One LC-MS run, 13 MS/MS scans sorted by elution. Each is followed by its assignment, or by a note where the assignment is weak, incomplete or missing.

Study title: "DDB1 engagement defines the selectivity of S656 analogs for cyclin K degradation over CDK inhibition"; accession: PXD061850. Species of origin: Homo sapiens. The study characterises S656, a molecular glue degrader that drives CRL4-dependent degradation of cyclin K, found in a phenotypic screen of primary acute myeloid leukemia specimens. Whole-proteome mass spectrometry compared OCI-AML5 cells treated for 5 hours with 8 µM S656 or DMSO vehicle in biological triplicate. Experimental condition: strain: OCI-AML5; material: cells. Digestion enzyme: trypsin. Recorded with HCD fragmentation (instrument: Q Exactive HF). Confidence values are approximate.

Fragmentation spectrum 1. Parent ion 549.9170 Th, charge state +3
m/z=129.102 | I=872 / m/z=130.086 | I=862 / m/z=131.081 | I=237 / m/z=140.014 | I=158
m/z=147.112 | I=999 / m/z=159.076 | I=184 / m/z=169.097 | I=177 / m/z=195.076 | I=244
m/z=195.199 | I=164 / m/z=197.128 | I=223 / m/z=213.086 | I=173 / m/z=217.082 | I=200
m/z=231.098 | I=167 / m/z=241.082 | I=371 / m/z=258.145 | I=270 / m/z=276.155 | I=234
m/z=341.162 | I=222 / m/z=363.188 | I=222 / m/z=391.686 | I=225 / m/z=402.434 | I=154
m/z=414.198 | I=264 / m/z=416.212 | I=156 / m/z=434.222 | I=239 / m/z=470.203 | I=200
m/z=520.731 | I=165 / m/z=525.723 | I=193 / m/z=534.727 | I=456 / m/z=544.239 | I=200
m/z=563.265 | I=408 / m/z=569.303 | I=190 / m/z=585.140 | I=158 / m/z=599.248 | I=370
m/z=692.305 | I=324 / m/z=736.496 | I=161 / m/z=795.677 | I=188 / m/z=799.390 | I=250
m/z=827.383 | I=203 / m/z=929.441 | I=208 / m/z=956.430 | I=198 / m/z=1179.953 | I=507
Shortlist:
1) (+26)-KREEEEEEEASEK	70%
Peak assignments:
129.102  y1-H2O+
130.086  y1-NH3+
131.081  int AS-CO
147.112  y1+
159.076  int AS
217.082  int SE
258.145  y2-H2O+
276.155  y2+
341.162  b5-NH3++
363.188  y3+
414.198  b6++
416.212  y4-H2O+
434.222  y4+
470.203  b7-NH3++
534.727  b8-NH3++
544.239  prec-NH3+++
563.265  y5+
569.303  b4+
599.248  b9-NH3++
692.305  y6+
799.390  a6+
827.383  b6+
956.430  b7+

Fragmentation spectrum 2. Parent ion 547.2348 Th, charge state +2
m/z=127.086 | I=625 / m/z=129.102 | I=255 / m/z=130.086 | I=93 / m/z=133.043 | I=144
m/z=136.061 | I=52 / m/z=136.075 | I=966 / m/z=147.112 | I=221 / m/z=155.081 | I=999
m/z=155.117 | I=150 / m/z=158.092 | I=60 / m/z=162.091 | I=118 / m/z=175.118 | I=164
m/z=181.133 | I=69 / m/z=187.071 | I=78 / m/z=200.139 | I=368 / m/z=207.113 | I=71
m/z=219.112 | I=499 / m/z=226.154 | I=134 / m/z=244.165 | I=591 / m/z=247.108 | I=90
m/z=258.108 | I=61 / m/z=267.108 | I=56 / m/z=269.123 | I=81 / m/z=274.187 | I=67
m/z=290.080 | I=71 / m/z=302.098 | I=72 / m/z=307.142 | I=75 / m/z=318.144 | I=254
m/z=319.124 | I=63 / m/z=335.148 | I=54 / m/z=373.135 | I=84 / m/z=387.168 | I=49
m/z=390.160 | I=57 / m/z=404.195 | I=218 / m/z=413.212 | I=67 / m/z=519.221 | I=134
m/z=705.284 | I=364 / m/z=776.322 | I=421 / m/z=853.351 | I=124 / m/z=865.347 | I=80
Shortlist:
1) (+26)-AGYAGEDC(cam)PK	90%
Peak assignments:
127.086  a2+
129.102  y1-H2O+
130.086  y1-NH3+
133.043  imm C(cam)
136.075  imm Y
147.112  y1+
155.081  b2+
187.071  int GE
226.154  y2-H2O+
244.165  y2+
258.108  int AGE
302.098  int GED
318.144  b3+
373.135  int AGED
387.168  y3-NH3+
404.195  y3+
519.221  y4+
705.284  y6+
776.322  y7+

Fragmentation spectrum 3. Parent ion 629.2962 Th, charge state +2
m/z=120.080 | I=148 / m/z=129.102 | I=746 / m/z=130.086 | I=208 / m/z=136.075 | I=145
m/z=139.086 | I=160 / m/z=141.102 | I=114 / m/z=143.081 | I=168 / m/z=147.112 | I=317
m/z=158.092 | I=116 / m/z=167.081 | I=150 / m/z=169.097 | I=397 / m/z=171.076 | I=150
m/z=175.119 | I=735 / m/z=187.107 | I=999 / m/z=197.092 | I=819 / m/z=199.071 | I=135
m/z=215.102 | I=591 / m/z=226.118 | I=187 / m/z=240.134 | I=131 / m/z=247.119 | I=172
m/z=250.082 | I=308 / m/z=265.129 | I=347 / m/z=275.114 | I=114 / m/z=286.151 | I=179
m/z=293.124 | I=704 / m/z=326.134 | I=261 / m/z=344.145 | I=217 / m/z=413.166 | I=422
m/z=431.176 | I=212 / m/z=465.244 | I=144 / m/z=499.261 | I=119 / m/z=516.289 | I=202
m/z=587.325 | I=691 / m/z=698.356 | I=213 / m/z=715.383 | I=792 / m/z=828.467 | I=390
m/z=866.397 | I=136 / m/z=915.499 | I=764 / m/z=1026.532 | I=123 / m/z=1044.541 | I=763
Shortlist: no peptide assigned

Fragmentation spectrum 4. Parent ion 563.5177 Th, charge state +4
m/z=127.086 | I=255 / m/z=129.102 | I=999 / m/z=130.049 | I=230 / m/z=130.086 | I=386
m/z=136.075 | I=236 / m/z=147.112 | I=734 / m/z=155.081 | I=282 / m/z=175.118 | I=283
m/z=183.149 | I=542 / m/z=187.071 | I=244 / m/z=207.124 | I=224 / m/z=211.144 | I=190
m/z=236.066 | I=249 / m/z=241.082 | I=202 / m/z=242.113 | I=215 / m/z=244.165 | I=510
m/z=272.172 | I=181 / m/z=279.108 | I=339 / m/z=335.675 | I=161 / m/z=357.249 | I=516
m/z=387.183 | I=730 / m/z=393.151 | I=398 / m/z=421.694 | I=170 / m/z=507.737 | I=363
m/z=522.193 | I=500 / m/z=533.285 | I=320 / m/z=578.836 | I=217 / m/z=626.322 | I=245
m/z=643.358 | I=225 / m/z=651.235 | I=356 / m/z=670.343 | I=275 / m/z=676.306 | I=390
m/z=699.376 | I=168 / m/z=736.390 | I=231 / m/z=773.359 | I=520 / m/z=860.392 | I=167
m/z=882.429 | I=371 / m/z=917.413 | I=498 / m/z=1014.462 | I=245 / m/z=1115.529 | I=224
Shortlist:
1) (+26)-DHNEEEGEETGLRDEKPIK	85%
Peak assignments:
129.102  y1-H2O+
130.086  y1-NH3+
147.112  y1+
279.108  b2+
357.249  y3+
393.151  b3+
522.193  b4+
578.836  y10++
643.358  y11++
651.235  b5+
736.390  y13++

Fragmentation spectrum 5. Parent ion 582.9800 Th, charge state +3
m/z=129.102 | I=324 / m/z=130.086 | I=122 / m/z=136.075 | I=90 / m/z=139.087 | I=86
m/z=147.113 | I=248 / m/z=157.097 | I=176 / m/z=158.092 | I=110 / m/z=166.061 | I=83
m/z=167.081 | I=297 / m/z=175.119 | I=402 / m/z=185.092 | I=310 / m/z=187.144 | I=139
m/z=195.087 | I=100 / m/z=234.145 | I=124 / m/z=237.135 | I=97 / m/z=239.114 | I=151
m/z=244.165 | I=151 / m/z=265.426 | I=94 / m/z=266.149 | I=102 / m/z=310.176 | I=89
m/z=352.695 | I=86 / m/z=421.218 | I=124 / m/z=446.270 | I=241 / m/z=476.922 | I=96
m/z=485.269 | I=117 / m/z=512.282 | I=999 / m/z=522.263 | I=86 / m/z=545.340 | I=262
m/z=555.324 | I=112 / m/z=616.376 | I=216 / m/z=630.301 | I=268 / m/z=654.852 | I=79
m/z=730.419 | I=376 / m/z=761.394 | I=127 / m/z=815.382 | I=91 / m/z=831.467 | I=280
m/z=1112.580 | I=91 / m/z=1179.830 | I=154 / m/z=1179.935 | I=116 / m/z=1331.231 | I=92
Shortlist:
1) (+26)-ASVHTLSGHTNAVATVR	90%
Peak assignments:
157.097  a2+
158.092  y1-NH3+
167.081  b2-H2O+
175.119  y1+
185.092  b2+
195.087  int GH
237.135  int VH
239.114  int HT
266.149  b3-H2O+
421.218  b4+
446.270  y4+
522.263  b5+
545.340  y5+
616.376  y6+
654.852  y13-H2O++
730.419  y7+
761.394  b8-H2O+
831.467  y8+
1112.580  y11+

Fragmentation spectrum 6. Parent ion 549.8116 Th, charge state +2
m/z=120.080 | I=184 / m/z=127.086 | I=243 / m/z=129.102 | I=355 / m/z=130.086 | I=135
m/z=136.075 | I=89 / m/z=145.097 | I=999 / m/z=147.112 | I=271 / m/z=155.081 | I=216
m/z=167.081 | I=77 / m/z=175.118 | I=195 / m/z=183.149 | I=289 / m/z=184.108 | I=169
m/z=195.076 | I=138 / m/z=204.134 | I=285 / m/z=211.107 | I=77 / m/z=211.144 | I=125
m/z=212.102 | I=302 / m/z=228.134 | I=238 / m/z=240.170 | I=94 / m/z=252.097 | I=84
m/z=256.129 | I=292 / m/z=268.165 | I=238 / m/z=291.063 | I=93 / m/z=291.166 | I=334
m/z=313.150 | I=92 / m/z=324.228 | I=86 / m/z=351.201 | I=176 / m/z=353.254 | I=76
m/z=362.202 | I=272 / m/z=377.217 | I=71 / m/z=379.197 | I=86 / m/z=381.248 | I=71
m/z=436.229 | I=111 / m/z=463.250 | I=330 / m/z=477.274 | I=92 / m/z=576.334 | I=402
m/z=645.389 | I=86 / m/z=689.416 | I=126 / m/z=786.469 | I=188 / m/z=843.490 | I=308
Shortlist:
1) (+26)-TQGPILTASGK	90%
Peak assignments:
127.086  int GP-CO
129.102  y1-H2O+
130.086  y1-NH3+
147.112  y1+
155.081  int GP
183.149  int PI-CO
204.134  y2+
211.144  int PI
228.134  a2+
256.129  b2+
268.165  int GPI
291.166  y3+
313.150  b3+
324.228  int PIL
362.202  y4+
381.248  int GPIL
463.250  y5+
477.274  y10-H2O++
576.334  y6+
689.416  y7+
786.469  y8+
843.490  y9+

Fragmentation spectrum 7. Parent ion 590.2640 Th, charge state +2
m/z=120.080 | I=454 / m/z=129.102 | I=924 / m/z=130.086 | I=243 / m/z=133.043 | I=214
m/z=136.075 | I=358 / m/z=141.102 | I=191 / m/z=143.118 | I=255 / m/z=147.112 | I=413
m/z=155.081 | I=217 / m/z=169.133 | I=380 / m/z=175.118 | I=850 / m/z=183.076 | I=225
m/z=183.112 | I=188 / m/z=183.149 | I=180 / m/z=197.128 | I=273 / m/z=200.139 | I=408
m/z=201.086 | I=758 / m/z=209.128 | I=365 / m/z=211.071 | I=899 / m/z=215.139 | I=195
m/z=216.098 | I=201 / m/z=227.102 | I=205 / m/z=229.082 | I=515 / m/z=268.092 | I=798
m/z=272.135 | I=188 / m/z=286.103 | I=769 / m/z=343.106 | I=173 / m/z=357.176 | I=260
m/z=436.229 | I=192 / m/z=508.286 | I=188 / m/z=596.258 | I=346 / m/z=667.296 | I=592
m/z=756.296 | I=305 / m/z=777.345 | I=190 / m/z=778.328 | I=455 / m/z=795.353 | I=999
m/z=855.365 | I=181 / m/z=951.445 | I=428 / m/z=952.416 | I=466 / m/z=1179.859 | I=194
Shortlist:
1) (+26)-DSGVQAC(cam)FNR	85%
Peak assignments:
120.080  imm F
133.043  imm C(cam)
175.118  y1+
201.086  a2+
211.071  b2-H2O+
229.082  b2+
268.092  b3-H2O+
272.135  y2-NH3+
286.103  b3+
436.229  y3+
596.258  y4+
667.296  y5+
778.328  y6-NH3+
795.353  y6+
951.445  y8+

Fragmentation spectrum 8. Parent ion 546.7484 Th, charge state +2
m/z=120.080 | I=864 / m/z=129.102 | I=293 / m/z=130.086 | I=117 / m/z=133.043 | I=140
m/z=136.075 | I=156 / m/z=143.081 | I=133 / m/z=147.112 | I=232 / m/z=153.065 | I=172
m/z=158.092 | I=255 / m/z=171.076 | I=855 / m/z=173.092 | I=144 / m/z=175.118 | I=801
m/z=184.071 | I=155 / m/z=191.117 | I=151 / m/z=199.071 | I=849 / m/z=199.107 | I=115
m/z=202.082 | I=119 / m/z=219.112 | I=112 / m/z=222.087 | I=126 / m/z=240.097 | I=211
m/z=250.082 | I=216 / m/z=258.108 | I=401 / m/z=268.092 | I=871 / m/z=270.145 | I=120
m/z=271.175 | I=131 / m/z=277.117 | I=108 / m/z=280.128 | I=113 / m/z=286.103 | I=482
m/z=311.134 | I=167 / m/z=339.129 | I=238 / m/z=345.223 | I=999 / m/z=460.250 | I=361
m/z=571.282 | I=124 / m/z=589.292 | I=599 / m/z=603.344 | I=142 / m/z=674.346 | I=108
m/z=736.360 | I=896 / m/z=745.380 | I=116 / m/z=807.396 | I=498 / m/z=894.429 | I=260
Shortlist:
1) (+26)-DGSAFEDGLR	90%
Peak assignments:
120.080  imm F
158.092  y1-NH3+
171.076  a2+
175.118  y1+
191.117  int AF-CO
199.071  b2+
219.112  int AF
258.108  a3+
268.092  b3-H2O+
271.175  y2-NH3+
277.117  int FE
286.103  b3+
339.129  b4-H2O+
345.223  y3+
460.250  y4+
571.282  y5-H2O+
589.292  y5+
736.360  y6+
807.396  y7+
894.429  y8+

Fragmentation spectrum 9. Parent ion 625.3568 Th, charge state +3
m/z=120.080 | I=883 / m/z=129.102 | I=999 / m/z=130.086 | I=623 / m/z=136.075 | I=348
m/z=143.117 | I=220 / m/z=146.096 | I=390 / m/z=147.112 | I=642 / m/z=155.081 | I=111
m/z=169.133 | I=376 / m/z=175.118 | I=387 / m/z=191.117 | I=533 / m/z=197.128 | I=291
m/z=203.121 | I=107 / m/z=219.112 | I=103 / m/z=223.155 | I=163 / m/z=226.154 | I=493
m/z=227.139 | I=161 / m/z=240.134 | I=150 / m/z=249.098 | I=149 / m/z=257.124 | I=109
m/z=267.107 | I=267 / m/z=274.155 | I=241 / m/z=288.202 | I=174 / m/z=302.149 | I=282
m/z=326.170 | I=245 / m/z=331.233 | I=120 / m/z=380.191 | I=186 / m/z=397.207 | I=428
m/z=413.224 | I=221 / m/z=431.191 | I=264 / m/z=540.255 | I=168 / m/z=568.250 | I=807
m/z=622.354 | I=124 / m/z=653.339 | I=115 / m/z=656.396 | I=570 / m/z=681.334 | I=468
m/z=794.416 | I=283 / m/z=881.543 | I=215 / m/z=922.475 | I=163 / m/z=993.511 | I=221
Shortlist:
1) (+26)-FQEHIIQAPKPVEAIK	85%
Peak assignments:
120.080  imm F
129.102  y1-H2O+
130.086  y1-NH3+
146.096  a1+
147.112  y1+
169.133  int PV-CO
197.128  int PV
226.154  int PK
249.098  int EH-H2O
267.107  int EH
274.155  a2+
302.149  b2+
326.170  int PVE
331.233  y3+
380.191  int EHI
397.207  int PVEA
431.191  b3+
540.255  a4+
568.250  b4+
622.354  int PKPVEA
653.339  a5+
656.396  y6+
681.334  b5+
794.416  b6+
881.543  y8+
922.475  b7+
993.511  b8+

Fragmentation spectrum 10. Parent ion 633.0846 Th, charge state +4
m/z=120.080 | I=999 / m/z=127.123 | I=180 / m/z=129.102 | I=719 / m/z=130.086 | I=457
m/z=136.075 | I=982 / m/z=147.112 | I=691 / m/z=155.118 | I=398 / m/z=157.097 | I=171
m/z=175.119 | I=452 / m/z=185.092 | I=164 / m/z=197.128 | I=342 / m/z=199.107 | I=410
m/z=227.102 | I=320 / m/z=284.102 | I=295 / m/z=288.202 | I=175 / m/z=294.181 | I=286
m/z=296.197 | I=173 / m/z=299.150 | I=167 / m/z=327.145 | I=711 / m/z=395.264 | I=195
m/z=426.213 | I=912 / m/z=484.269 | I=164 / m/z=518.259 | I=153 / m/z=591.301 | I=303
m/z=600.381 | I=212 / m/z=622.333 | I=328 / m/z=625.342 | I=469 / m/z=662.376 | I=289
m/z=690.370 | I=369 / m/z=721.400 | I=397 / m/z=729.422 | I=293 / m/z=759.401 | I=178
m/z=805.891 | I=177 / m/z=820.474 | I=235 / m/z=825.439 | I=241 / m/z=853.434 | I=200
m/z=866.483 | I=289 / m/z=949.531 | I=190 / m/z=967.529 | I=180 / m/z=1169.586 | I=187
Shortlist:
1) (+26)-YHVPVVVVPEGSASDTHEQAILR	85%
Peak assignments:
136.075  imm Y
175.119  y1+
197.128  int VP
199.107  int PE-CO
227.102  int PE
288.202  y2+
296.197  int VPV
299.150  a2+
327.145  b2+
395.264  int VPVV
426.213  b3+
484.269  y8++
600.381  y5+
622.333  b5+
721.400  b6+
729.422  y6+
805.891  y15++
820.474  b7+
866.483  y7+
967.529  y8+
1169.586  y10+

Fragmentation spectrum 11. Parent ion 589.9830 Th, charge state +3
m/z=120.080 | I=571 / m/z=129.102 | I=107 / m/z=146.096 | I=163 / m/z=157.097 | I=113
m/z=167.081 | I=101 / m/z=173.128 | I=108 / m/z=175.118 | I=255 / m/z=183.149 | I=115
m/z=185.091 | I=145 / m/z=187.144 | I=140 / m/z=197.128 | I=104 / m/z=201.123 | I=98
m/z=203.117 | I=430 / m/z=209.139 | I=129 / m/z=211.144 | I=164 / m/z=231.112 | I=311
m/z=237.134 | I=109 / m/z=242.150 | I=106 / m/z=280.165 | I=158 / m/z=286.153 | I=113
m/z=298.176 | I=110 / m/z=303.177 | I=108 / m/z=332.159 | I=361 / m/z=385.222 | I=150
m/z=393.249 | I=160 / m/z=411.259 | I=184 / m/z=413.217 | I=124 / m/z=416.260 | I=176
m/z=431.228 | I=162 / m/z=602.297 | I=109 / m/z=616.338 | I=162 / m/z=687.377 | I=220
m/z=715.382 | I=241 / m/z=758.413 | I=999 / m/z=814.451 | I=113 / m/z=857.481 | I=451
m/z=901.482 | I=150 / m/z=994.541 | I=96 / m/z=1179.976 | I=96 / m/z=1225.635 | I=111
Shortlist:
1) (+26)-FGTVLTEHVAAAELGAR	90%
Peak assignments:
120.080  imm F
146.096  a1+
173.128  int TV-CO
175.118  y1+
201.123  int TV
203.117  a2+
209.139  int HV-CO
231.112  b2+
237.134  int HV
242.150  int VAA
286.153  y3-NH3+
303.177  y3+
332.159  b3+
413.217  b4-H2O+
416.260  y4+
431.228  b4+
616.338  y6+
687.377  y7+
758.413  y8+
857.481  y9+
994.541  y10+

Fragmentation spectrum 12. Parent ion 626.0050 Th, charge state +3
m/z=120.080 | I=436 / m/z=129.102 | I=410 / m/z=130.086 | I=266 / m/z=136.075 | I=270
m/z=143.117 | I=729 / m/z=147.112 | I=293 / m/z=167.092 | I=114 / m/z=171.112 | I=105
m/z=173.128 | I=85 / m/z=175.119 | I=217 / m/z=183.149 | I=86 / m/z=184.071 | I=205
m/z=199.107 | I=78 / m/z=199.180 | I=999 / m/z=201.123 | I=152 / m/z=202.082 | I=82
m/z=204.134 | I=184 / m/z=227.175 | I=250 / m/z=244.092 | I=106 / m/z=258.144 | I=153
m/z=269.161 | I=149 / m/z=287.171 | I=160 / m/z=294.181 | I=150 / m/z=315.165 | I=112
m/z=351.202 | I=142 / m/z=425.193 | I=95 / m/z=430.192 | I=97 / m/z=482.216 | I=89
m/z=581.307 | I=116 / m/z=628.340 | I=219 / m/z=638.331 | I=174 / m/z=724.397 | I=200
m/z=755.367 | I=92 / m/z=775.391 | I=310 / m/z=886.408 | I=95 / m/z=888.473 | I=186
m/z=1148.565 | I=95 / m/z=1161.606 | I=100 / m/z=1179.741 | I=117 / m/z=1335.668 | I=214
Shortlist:
1) ILGSGISSSSVLHGM(cam)VFK	45%
2) ILGSGISSSSVLH(cam)GMVFK	25%
The doubt is over which residue is modified.
Peak assignments, taking the likeliest candidate:
120.080  imm F
129.102  y1-H2O+
130.086  y1-NH3+
143.117  int LG-CO
147.112  y1+
171.112  int LG
173.128  int IS-CO
184.071  int GSG-H2O
199.180  a2+
201.123  int IS
202.082  int GSG
227.175  b2+
258.144  int LGS
294.181  y2+
315.165  int LGSG
482.216  int HGM(cam)V
581.307  y4+
638.331  y5+
775.391  y6+
888.473  y7+
1161.606  y10+
1335.668  y12+

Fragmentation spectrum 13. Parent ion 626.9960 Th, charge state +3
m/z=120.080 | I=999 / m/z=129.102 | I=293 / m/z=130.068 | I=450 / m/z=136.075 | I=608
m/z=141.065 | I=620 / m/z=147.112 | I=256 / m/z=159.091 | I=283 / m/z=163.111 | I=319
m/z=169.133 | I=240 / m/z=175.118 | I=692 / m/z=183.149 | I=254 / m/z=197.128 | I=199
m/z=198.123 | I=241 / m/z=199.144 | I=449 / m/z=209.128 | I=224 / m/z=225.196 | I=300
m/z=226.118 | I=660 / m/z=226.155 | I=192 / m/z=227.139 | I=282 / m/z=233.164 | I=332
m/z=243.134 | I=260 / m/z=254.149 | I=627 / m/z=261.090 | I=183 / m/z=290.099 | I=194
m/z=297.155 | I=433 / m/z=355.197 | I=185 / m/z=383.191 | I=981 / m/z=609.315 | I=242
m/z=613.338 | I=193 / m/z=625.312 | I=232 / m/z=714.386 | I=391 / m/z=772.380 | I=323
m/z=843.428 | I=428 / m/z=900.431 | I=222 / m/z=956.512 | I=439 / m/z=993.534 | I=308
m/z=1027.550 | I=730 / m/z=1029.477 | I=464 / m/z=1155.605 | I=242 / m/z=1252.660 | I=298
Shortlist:
1) (+26)-GGLEMLPQALETHLTSR	90%
Peak assignments:
141.065  b2+
175.118  y1+
226.155  a3+
254.149  b3+
297.155  int PQA
355.197  a4+
383.191  b4+
613.338  y5+
714.386  y6+
843.428  y7+
956.512  y8+
1027.550  y9+
1155.605  y10+
1252.660  y11+